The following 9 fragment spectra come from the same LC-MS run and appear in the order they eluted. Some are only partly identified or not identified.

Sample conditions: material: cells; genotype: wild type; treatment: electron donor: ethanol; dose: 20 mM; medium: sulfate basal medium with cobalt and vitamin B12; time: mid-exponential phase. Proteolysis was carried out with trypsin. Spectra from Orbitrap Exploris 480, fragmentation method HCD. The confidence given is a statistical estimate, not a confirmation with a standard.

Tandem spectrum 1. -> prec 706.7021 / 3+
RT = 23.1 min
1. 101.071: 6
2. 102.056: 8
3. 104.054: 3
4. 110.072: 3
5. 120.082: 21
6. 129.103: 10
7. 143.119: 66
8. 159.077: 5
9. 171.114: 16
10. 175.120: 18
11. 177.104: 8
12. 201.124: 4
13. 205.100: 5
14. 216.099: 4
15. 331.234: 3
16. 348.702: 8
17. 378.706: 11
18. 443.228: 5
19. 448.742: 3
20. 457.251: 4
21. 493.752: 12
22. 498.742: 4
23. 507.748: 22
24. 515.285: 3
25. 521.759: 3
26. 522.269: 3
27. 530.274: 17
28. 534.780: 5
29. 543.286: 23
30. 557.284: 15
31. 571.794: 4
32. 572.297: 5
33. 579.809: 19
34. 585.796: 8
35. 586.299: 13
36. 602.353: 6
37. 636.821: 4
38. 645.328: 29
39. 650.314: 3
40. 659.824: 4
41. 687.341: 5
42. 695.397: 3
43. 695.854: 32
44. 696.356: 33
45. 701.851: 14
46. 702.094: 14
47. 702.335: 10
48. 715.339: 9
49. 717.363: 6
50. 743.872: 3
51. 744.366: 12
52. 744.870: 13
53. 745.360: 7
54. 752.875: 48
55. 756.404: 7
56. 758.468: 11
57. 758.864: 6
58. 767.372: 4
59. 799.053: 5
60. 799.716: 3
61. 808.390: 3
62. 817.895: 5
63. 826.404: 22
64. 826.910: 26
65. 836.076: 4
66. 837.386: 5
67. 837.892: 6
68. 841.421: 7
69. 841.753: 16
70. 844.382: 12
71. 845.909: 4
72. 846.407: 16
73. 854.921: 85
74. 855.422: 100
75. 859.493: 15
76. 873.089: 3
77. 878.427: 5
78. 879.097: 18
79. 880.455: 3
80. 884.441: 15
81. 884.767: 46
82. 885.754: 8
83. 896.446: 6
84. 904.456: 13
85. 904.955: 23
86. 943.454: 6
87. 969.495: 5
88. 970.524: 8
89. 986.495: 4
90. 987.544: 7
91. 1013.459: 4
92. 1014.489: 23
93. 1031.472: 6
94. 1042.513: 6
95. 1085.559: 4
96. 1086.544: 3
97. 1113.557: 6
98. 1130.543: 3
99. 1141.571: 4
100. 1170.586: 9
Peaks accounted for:
m/z 331.23: y3
m/z 602.35: y6
m/z 859.49: y9
m/z 987.54: y10
m/z 159.08: b2
m/z 744.37: b7
m/z 1031.47: b10
m/z 1130.54: b11
m/z 129.10: y1-18
m/z 201.12: y2-17
m/z 970.52: y10-17
m/z 1013.46: b10-18
m/z 101.07: immonium Q
m/z 102.06: immonium E
First choice: ASDQDVKGETVQTGVEAALAK with an M+1 precursor (75%)

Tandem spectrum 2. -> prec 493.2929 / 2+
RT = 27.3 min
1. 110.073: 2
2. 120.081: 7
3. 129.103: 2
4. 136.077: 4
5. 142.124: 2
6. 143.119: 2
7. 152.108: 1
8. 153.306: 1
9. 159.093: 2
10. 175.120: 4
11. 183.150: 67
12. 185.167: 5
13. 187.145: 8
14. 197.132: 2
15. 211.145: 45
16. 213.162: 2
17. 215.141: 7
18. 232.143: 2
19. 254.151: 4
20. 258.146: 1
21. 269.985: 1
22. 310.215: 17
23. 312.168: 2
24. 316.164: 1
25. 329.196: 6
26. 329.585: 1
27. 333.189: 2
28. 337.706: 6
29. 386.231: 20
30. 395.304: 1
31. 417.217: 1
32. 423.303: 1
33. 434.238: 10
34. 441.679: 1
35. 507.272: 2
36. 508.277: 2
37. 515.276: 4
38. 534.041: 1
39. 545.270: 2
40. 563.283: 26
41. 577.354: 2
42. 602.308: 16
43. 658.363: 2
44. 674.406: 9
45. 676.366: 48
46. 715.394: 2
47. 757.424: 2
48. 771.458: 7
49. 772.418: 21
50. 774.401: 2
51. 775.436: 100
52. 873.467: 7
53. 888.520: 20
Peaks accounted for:
m/z 175.12: y1
m/z 232.14: y2
m/z 333.19: y3
m/z 434.24: y4
m/z 563.28: y5
m/z 676.37: y6
m/z 775.44: y7
m/z 888.52: y8
m/z 211.15: b2
m/z 310.22: b3
m/z 423.30: b4
m/z 316.16: y3-17
m/z 417.22: y4-17
m/z 545.27: y5-18
m/z 757.42: y7-18
m/z 183.15: a2
m/z 395.30: a4
m/z 185.17: internal IV-28
m/z 213.16: internal IV
First choice: PIVIETTGR (99%)
Elemental formula: C43H76N12O14 | Calculated monoisotopic mass: 984.5604 Da | Backbone bonds with an ion: 8 of 8

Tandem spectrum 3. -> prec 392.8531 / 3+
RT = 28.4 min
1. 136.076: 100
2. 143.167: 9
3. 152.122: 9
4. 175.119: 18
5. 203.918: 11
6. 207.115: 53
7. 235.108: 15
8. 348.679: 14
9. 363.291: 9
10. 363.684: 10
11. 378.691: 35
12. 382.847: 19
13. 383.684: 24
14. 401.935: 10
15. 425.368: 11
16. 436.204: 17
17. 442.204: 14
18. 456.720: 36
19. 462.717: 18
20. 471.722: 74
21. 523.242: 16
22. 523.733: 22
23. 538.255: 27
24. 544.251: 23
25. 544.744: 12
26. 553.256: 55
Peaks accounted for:
m/z 175.12: y1
m/z 436.20: y7(2+)
m/z 471.72: y8(2+)
m/z 553.26: y9(2+)
m/z 235.11: b2
m/z 462.72: y8-18(2+)
m/z 544.25: y9-18(2+)
m/z 544.74: y9-17(2+)
m/z 207.12: a2
m/z 136.08: immonium Y
First choice: AYADFPSIVR + a calcium ion in place of two protons (+37.947 Da) (site open) (35%)

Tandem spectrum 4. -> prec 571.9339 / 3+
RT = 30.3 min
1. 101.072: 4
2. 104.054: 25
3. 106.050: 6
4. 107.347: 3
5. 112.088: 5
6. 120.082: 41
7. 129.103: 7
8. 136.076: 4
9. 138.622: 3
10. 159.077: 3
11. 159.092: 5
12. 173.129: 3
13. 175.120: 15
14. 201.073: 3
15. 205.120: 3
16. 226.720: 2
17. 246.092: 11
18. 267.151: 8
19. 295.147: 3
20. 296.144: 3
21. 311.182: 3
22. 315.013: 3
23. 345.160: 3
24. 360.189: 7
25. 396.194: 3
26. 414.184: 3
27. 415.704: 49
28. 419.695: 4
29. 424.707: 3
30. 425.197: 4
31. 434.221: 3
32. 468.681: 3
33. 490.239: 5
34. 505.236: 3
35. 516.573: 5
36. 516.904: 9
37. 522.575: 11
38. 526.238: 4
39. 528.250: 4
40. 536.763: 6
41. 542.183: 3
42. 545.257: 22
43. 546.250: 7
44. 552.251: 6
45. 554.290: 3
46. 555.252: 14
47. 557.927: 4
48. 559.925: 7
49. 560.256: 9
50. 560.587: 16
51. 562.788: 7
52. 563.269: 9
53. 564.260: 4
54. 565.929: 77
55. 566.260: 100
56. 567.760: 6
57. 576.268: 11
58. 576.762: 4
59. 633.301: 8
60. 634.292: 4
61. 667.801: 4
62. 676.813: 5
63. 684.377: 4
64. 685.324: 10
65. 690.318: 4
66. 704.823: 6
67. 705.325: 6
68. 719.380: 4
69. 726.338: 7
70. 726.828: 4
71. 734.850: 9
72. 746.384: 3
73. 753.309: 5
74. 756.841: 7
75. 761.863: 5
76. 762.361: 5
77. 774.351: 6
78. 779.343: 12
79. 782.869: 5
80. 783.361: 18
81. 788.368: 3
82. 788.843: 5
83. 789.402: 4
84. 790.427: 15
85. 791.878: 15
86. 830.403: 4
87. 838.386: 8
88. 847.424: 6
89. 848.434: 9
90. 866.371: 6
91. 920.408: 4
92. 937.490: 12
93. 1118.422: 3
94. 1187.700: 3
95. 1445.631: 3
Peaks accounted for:
m/z 175.12: y1
m/z 434.22: y3
m/z 563.27: y4
m/z 719.38: y5
m/z 360.19: y5(2+)
m/z 424.71: y6(2+)
m/z 685.32: y10(2+)
m/z 734.85: y11(2+)
m/z 490.24: y11(3+)
m/z 791.88: y12(2+)
m/z 528.25: y12(3+)
m/z 246.09: b2
m/z 345.16: b3
m/z 753.31: b6
m/z 866.37: b7
m/z 576.27: b9(2+)
m/z 704.82: b11(2+)
m/z 545.26: y4-18
m/z 830.40: y6-18
m/z 415.70: y6-18(2+)
m/z 536.76: y8-17(2+)
m/z 676.81: y10-17(2+)
m/z 726.34: y11-17(2+)
m/z 782.87: y12-18(2+)
m/z 783.36: y12-17(2+)
m/z 567.76: b9-17(2+)
m/z 838.39: a7
m/z 565.93: precursor-18(3+)
m/z 566.26: precursor-17(3+)
m/z 101.07: immonium Q
m/z 104.05: immonium M
m/z 112.09: immonium R-17
m/z 705.33: b11(2+) M+1
First choice: MNVIEQLEREQMR, carrying a calcium ion in place of two protons (+37.947 Da) at an undetermined site (90%)

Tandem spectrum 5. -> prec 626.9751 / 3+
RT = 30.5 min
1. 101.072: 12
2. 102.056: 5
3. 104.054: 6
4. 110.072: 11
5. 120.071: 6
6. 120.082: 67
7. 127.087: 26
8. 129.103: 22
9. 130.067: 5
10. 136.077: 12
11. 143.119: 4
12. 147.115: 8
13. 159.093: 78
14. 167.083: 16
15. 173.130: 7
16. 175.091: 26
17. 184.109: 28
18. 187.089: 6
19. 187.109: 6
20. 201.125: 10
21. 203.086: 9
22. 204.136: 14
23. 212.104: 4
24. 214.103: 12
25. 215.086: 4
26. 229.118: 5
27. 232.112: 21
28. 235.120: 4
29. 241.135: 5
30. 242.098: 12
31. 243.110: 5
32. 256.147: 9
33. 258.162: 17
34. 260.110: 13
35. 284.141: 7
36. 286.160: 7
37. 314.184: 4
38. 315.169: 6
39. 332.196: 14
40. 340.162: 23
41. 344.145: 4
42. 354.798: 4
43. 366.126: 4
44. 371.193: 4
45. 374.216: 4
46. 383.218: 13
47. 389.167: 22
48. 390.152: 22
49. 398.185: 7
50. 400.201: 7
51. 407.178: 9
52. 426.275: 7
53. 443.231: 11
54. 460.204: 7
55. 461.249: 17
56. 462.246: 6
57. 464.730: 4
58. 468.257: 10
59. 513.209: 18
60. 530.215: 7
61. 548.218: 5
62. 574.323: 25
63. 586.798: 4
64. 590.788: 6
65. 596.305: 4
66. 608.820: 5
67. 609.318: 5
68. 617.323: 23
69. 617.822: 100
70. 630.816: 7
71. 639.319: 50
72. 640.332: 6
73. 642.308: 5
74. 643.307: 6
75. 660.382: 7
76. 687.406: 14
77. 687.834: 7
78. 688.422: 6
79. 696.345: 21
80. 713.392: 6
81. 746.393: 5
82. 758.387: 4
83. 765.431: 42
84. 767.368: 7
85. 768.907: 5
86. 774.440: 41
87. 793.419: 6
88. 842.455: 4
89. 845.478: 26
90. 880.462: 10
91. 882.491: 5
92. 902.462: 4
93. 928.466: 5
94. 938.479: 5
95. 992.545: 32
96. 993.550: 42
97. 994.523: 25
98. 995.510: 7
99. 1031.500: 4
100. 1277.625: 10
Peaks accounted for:
m/z 243.11: y2
m/z 340.16: y3
m/z 468.26: y4
m/z 765.43: y7
m/z 383.22: y7(2+)
m/z 880.46: y8
m/z 590.79: y10(2+)
m/z 1277.63: y11
m/z 639.32: y11(2+)
m/z 696.35: y12(2+)
m/z 203.09: b2
m/z 389.17: b3
m/z 374.22: y7-18(2+)
m/z 630.82: y11-17(2+)
m/z 687.83: y12-17(2+)
m/z 175.09: a2
m/z 398.19: internal NPW
m/z 400.20: internal WVN
m/z 426.28: internal PSIK
m/z 513.21: internal PWND
m/z 660.38: internal PSIKPH
m/z 104.05: immonium M
m/z 110.07: immonium H
m/z 159.09: immonium W
First choice: AMWVNPWNDPSIKPHS (99%)
Elemental formula: C86H123N23O23S | Calculated monoisotopic mass: 1877.8883 Da | Backbone bonds with an ion: 10 of 15

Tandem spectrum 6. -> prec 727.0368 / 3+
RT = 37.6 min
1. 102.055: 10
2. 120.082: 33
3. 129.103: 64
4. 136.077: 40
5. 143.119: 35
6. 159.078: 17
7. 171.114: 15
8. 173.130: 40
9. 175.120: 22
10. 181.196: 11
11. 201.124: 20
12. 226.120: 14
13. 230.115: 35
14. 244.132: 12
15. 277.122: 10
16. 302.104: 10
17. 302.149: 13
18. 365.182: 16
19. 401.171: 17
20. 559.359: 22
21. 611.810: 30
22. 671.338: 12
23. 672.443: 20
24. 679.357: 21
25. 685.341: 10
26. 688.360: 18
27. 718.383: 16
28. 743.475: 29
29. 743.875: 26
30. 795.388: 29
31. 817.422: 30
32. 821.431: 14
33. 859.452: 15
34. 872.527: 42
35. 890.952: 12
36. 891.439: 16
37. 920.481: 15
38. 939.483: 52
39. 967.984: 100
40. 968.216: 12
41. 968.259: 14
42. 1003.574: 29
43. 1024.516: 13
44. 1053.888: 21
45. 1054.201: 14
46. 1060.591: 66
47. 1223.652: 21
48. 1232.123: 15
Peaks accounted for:
m/z 175.12: y1
m/z 679.36: y11(2+)
m/z 743.88: y12(2+)
m/z 817.42: y13(2+)
m/z 890.95: y14(2+)
m/z 939.48: y15(2+)
m/z 967.98: y16(2+)
m/z 688.36: y17(3+)
m/z 244.13: b2
m/z 226.12: b2-18
m/z 102.06: immonium E
m/z 120.08: immonium F
m/z 136.08: immonium Y
First choice: DKGPFFEFGQAEYFLARR with an M+1 precursor (90%)
Elemental formula: C103H144N26O27 | Calculated monoisotopic mass: 2177.0694 Da | Backbone bonds with an ion: 8 of 17

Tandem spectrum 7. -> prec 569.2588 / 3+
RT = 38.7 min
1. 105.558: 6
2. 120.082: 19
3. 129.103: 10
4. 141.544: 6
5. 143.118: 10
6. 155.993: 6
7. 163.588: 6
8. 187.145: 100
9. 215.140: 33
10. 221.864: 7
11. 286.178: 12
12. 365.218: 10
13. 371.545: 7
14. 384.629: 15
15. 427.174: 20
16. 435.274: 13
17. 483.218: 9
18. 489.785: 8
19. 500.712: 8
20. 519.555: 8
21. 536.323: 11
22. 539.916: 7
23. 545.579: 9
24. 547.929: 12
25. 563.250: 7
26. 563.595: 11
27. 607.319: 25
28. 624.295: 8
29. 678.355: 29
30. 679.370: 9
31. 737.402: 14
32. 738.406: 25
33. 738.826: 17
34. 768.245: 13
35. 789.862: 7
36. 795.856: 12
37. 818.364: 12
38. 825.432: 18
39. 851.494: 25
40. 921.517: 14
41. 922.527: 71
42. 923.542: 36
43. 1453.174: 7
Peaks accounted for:
m/z 435.27: y3
m/z 607.32: y5
m/z 678.36: y6
m/z 825.43: y7
m/z 624.30: y11(2+)
m/z 738.83: y14(2+)
m/z 545.58: y16(3+)
m/z 768.25: b9
m/z 563.25: precursor-18(3+)
m/z 120.08: immonium F
First choice: AGTGGDEAALFAGDLFR + a calcium ion in place of two protons (+37.947 Da) (site open) (40%)

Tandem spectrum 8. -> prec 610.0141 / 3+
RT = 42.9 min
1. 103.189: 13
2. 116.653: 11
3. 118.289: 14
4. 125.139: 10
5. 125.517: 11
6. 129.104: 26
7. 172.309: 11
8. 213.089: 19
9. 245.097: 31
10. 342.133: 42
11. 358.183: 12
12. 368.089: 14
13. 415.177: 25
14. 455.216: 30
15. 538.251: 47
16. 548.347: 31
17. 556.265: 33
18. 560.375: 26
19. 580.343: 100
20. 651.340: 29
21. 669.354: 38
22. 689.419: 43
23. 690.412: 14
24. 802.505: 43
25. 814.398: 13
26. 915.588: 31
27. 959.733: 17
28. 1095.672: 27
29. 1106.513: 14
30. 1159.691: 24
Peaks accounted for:
m/z 560.38: y5
m/z 689.42: y6
m/z 802.51: y7
m/z 915.59: y8
m/z 1159.69: y10
m/z 580.34: y10(2+)
m/z 213.09: b2
m/z 342.13: b3
m/z 455.22: b4
m/z 556.27: b5
m/z 669.35: b6
m/z 129.10: y1-18
m/z 548.35: y10-64(2+)
m/z 538.25: b5-18
m/z 651.34: b6-18
m/z 245.10: internal PM[Oxidation]
m/z 358.18: internal IPM[Oxidation]
First choice: PDEITIPM[Oxidation]ILETLKAK (85%); or PDEITIP[Oxidation]MILETLKAK (15%)
Too few site-determining ions to place the modification firmly.
Elemental formula: C82H142N18O26S | Calculated monoisotopic mass: 1827.0063 Da | Backbone bonds with an ion: 9 of 15

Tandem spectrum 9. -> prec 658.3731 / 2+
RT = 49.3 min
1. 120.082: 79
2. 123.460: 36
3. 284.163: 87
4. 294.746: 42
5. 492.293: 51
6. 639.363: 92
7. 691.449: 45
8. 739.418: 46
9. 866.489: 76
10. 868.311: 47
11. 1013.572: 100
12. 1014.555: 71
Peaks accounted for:
m/z 492.29: y4
m/z 639.36: y5
m/z 866.49: y7
m/z 1013.57: y8
m/z 284.16: b3-18
m/z 120.08: immonium F
First choice: STIFQVFGFLR with an M+1 precursor (90%)
Elemental formula: C64H95N15O15 | Calculated monoisotopic mass: 1313.7132 Da | Backbone bonds with an ion: 4 of 10